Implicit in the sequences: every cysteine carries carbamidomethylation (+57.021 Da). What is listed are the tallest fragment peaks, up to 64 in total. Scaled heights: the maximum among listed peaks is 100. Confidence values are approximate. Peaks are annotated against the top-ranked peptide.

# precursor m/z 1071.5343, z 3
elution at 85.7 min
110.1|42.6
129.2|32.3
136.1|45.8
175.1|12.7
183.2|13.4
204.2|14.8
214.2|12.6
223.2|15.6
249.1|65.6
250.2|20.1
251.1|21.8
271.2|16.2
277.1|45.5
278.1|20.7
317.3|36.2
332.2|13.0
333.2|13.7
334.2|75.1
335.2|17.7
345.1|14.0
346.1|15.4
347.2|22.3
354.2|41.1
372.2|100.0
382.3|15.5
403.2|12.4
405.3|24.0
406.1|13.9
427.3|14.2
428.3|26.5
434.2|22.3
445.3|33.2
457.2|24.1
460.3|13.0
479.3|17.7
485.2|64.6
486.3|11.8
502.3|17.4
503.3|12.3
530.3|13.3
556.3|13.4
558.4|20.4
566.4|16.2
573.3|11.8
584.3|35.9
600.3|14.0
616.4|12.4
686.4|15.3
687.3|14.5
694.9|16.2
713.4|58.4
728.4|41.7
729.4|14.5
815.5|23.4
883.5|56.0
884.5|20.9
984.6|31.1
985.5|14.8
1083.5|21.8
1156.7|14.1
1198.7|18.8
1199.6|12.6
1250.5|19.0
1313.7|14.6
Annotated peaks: [(110.1, "imm. H"), (129.2, "a1"), (136.1, "imm. Y"), (175.1, "y1"), (271.2, "a3"), (372.2, "y3-NH3"), (460.3, "y4"), (485.2, "b5-H2O"), (556.3, "y5-NH3"), (573.3, "y5"), (616.4, "b6"), (713.4, "b7-NH3")]
Interpretation: RAAGM[Oxidation]INDEQVYQLEQNLHQQRIAVDR as its M+1 isotope, probability 0.80 / another sequence or form, probability 0.20
Precursor neutral mass: 3211.581 Da (M+1 peak)

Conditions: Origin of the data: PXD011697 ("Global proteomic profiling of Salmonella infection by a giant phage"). Recorded for this sample: organism: Salmonella enterica serovar Typhimurium; material: cells; medium: M9CA medium with glucose. Proteins were subjected to digestion with trypsin. Mass spectrometer used: Orbitrap Fusion Lumos. Fragment m/z values are accurate only to about 0.5.